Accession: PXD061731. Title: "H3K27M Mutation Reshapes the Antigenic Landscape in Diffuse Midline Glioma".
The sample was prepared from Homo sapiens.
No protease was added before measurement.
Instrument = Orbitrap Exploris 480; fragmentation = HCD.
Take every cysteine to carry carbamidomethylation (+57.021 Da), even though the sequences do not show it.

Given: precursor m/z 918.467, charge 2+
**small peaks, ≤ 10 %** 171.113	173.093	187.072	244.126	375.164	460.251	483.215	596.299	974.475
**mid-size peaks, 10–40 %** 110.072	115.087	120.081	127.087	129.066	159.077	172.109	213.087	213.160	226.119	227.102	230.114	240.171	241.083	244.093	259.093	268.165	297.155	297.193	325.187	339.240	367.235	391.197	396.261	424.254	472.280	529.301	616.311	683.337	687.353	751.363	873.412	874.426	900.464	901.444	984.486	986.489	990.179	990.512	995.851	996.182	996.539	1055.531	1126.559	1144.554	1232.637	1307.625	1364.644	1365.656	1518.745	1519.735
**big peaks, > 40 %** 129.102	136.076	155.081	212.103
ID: KDFPGAAGEISAYGPGLVS
Estimated probability: 99%
Intensity explained: 49% | Bonds covered: 10 of 18 | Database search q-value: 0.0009 | Protein match: Band 4.1-like protein 2 (EPB41L2, O43491) | Organism: Homo sapiens | Order not fixed by the main ion series: K1-D2, P4-A6, G8-E9, S11-A12, P15-G16, L17-S19
Ions assigned: 120.081 (immonium F), 136.076 (immonium Y), 212.103 (internal-GPG), 226.119 (b2-H2O), 227.102 (b2-NH3), 244.126 (b2), 268.165 (internal-PGL), 297.155 (internal-PGAA), 325.187 (internal-GPGL), 367.235 (internal-PGLV), 375.164 (internal-YGPG), 391.197 (b3), 472.280 (y5), 529.301 (y6), 616.311 (b6), 687.353 (b7), 751.363 (b16-NH3++), 873.412 (b9), 986.489 (b10), 1055.531 (b11-H2O), 1126.559 (b12-H2O), 1144.554 (b12), 1307.625 (b13), 1364.644 (b14), 1365.656 (b14 isotope), 1518.745 (b16)